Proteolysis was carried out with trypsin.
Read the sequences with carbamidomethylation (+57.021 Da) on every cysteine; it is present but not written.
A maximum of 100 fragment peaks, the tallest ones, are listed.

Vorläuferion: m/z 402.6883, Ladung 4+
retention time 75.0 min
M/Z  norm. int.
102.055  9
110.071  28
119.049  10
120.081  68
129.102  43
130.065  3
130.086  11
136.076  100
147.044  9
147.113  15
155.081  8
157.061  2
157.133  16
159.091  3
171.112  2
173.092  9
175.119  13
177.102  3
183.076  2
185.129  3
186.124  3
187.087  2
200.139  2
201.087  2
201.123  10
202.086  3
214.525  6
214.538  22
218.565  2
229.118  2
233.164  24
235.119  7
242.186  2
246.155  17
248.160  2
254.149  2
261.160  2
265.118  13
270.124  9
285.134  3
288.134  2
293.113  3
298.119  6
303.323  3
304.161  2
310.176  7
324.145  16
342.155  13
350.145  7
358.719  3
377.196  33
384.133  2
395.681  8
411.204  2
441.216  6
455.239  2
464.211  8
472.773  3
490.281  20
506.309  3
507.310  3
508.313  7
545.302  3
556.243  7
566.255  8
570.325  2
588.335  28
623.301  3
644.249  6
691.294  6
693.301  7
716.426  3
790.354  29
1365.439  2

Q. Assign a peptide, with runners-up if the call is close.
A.
* YEALGFHPHDMYK | 0.99

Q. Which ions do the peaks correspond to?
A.
102.055	immonium E
110.071	immonium H
120.081	immonium F
129.102	y1-H2O
130.086	y1-NH3
136.076	immonium Y
147.113	y1
157.133	int. AL-CO
171.112	int. LG
173.092	int. EA-CO
183.076	int. EA-H2O
185.129	int. AL
201.087	int. EA
235.119	int. HP
265.118	a2
285.134	int. FH
293.113	b2
310.176	y2
342.155	int. GFH
350.145	int. PHD
384.133	int. HDM
395.681	y6++
441.216	y3
455.239	int. LGFH
464.211	y7++
556.243	y4
566.255	y9++
644.249	int. PHDMY
693.301	y5
790.354	y6

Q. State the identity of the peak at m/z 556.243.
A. m/z 556.243 is assigned as y4, that is, the last 4 residues (DMYK), charge 1+.